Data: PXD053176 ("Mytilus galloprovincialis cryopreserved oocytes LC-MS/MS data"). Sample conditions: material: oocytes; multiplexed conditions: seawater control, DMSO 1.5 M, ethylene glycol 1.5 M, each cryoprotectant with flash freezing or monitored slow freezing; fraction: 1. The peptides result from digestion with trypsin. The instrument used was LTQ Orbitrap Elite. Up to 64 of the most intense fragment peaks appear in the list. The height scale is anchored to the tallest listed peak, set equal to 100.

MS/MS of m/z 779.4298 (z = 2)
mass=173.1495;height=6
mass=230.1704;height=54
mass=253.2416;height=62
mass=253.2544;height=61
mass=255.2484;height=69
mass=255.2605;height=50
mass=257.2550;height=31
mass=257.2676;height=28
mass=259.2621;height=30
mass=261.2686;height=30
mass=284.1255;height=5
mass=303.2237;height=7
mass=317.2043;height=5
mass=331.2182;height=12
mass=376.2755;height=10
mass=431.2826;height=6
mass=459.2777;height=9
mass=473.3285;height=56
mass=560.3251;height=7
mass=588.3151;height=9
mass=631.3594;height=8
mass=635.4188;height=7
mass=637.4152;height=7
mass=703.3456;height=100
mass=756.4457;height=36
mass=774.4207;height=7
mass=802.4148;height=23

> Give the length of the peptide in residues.
The peptide is 10 residues long.

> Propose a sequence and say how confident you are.
(tmt)-TQEDVPGEPK(tmt), probability 0.99

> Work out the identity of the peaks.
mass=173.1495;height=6 ?
mass=230.1704;height=54 intact tag
mass=253.2416;height=62 ?
mass=253.2544;height=61 ?
mass=255.2484;height=69 ?
mass=255.2605;height=50 ?
mass=257.2550;height=31 ?
mass=257.2676;height=28 ?
mass=259.2621;height=30 ?
mass=261.2686;height=30 ?
mass=284.1255;height=5 PGE internal
mass=303.2237;height=7 a1
mass=317.2043;height=5 ?
mass=331.2182;height=12 b1
mass=376.2755;height=10 y1
mass=431.2826;height=6 a2
mass=459.2777;height=9 b2
mass=473.3285;height=56 y2
mass=560.3251;height=7 a3
mass=588.3151;height=9 b3
mass=631.3594;height=8 ?
mass=635.4188;height=7 ?
mass=637.4152;height=7 ?
mass=703.3456;height=100 b4
mass=756.4457;height=36 y5
mass=774.4207;height=7 a5
mass=802.4148;height=23 b5